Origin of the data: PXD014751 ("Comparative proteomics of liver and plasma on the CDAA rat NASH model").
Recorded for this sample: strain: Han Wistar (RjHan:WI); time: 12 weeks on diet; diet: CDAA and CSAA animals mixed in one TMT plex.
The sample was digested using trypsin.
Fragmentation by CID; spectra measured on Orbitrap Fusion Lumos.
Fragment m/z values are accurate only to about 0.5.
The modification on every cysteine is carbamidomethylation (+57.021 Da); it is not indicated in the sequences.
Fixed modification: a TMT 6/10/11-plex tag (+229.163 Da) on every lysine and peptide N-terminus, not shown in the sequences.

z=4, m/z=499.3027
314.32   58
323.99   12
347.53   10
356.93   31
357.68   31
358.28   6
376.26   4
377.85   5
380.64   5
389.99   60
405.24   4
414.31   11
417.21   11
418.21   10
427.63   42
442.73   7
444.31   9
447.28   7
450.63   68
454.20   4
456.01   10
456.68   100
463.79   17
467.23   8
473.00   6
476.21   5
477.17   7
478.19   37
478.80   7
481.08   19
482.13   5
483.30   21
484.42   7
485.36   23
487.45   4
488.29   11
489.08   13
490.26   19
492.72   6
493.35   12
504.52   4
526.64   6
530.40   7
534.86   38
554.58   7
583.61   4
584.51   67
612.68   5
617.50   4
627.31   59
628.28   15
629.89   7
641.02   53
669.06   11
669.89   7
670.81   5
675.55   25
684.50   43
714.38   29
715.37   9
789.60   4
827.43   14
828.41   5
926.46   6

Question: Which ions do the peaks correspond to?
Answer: b8+++ at 456.68, b6++ at 584.51, b6+++ at 389.99, y5+ at 627.31, y5++ at 314.32, b7++ at 641.02, b8++ at 684.50, b7+++ at 427.63, b5++ at 534.86, y6++ at 357.68, y6+ at 714.38, b8-H2O++ at 675.55, b4++ at 485.36, y8++ at 463.79, y5+ M+1 at 628.28, y7+ at 827.43, b9+++ at 489.08, y3+ at 417.21, y7++ at 414.31, y6+ M+1 at 715.37, y4+ at 530.40, y8+ at 926.46, y7+ M+1 at 828.41, b10++ at 789.60

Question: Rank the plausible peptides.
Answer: KHNMVVISPILER, probability 99%

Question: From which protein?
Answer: Beta-ureidopropionase (Upb1, Q03248), residues 157 to 169.

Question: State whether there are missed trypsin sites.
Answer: Missed cleavages: 1; C-terminal to K1.